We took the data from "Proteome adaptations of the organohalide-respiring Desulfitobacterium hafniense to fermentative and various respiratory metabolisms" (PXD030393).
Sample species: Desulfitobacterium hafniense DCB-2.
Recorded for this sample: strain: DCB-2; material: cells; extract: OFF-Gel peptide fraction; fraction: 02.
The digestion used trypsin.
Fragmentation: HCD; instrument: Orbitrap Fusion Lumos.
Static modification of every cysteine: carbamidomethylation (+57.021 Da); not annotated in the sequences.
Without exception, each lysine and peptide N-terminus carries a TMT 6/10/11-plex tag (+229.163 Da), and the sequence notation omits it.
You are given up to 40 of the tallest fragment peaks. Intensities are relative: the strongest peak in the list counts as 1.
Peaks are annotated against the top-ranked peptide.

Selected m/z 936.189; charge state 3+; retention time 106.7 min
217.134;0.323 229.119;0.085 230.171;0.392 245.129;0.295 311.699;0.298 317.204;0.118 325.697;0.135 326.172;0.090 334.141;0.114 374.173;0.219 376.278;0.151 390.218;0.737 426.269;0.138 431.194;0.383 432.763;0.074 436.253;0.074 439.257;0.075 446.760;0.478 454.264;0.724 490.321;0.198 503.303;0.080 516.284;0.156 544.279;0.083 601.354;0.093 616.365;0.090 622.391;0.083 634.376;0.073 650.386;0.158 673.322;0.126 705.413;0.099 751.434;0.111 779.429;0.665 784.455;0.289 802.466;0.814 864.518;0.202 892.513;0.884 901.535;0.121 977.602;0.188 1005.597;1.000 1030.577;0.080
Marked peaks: -
Peptide: unknown
Measured neutral mass: 2805.545 Da